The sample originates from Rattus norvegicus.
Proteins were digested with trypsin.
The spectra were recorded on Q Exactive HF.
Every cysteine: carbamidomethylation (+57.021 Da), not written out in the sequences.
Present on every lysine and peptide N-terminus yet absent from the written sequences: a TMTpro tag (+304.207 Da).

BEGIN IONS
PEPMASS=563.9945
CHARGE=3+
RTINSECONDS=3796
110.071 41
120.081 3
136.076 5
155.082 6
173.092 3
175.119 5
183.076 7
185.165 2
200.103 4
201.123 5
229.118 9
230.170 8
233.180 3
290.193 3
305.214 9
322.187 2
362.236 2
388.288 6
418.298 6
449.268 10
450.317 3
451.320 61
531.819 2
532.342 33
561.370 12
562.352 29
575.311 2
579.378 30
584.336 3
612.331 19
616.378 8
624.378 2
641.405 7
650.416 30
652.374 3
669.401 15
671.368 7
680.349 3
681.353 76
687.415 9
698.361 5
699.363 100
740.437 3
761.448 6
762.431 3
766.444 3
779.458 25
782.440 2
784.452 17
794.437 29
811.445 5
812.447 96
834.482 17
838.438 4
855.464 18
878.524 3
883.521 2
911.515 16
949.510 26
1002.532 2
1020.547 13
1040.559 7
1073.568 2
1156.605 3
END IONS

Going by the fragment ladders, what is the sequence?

Precursor at m/z 563.9945 and 3+, hence neutral mass 1688.962 Da.

Stepping through the y ions from the C-terminus, beginning from water plus a proton (19.018):
y1 451.320: +432.302 = K(+304.21)
y2 579.378: +128.058 = Q
y3 650.416: +71.038 = A
y4 779.458: +129.042 = E
y5 878.524: +99.066 = V
End of the y ladder to MH+: 811.44 = a gap of unknown composition

b series, reading in from the N-terminus, initial value a proton (1.007):
b1 362.236: +361.229 = G with the terminal +304.21
b2 449.268: +87.032 = S
b3 612.331: +163.063 = Y
b4 699.363: +87.032 = S
b5 812.447: +113.084 = L/I
b6 911.515: +99.068 = V
b7 1040.559: +129.044 = E
From the last b ion up to MH+ less water: 631.40 = a gap of unknown composition

The peptide that matches is GSYSLVEAQK, with a calculated mass of 1688.959 Da. The mass differences alone cannot distinguish L from I.

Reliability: secure, 99%
Annotation:
  451.320 y1+ +K
  579.378 y2+ +Q
  290.193 y2++
  650.416 y3+ +A
  779.458 y4+ +E
  878.524 y5+ +V
  362.236 b1+ +G
  449.268 b2+ +S
  612.331 b3+ +Y
  699.363 b4+ +S
  812.447 b5+ +L
  911.515 b6+ +V
  1040.559 b7+ +E
  561.370 y2-H2O+
  562.352 y2-NH3+
  761.448 y4-H2O+
  762.431 y4-NH3+
  681.353 b4-H2O+
  794.437 b5-H2O+
  584.336 a3+
  671.368 a4+
  784.452 a5+
  883.521 a6+
  200.103 internal-AQ
  201.123 internal-SL
  229.118 internal-VE
  136.076 imm(Y)
  305.214 tag ion